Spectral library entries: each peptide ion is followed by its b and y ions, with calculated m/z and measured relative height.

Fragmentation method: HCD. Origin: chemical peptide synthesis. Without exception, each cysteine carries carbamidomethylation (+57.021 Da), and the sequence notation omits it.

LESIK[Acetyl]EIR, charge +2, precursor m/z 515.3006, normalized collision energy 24
787.467 (100) y6
243.134 (47) b2
587.351 (26) y4
394.237 (18) y6++
916.510 (13) y7
700.435 (10) y5
330.166 (9) b3
417.246 (9) y3
288.203 (6) y2
175.119 (5) y1
458.759 (4) y7++
294.179 (2) y4++
742.398 (2) b6
350.721 (1) y5++
613.356 (1) b5

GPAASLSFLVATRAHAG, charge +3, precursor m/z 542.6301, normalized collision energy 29
736.404 (100) y15++
700.886 (90) y14++
665.367 (89) y13++
155.081 (88) b2
226.119 (72) b3
683.358 (71) y7
782.427 (59) y8
565.309 (52) y11++
621.851 (36) y12++
895.511 (34) y9
297.156 (28) b4
612.321 (24) y6
1129.611 (16) y11
1042.579 (13) y10
521.793 (12) y10++
284.135 (10) y3
391.717 (10) y8++
448.259 (10) y9++
147.076 (7) y2
384.188 (7) b5
511.274 (7) y5
355.172 (5) y4
731.372 (5) b8
342.183 (4) y7++
497.272 (4) b6
636.359 (3) b13++

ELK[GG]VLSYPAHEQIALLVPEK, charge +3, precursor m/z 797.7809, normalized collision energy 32
373.208 (100) y3
904.501 (28) y16++
722.912 (25) y13++
485.272 (20) b3
847.959 (19) y15++
954.035 (19) y17++
147.113 (13) y1
638.867 (8) y11++
804.443 (8) y14++
472.277 (7) y4
1139.667 (7) y10
276.155 (5) y2
769.482 (5) y7
847.449 (5) b14++
584.340 (4) b4
585.361 (4) y5
698.445 (4) y6
882.566 (4) y8
1444.816 (4) y13
1010.624 (3) y9
1276.726 (3) y11
243.140 (2) b3++
903.991 (2) b15++